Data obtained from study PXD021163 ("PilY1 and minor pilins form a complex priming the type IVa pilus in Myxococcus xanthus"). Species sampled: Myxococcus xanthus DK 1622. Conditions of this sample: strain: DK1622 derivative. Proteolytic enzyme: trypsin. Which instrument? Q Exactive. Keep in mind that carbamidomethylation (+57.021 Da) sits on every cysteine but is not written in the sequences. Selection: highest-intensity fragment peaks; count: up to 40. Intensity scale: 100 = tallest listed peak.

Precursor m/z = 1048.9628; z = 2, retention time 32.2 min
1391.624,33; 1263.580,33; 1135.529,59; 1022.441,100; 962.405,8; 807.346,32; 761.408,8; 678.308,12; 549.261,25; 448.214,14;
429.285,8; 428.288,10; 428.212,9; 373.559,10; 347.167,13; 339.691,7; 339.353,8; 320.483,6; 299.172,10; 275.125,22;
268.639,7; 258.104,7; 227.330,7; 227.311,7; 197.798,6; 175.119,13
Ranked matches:
1. VAQEMM(ox)QQISQEETTGDR, probability 55%
2. VAQEM(ox)MQQISQEETTGDR, probability 45%
Measured neutral mass: 2095.911 Da
Interpreted peaks for the first candidate: y_1+ at 175.119, b_3+ at 299.172, y_3+ at 347.167, b_4+ at 428.212, y_4+ at 448.214, y_5+ at 549.261, y_6+ at 678.308, y_7+ at 807.346, b_8+ at 962.405, y_9+ at 1022.441, y_10+ at 1135.529, y_11+ at 1263.580, y_12+ at 1391.624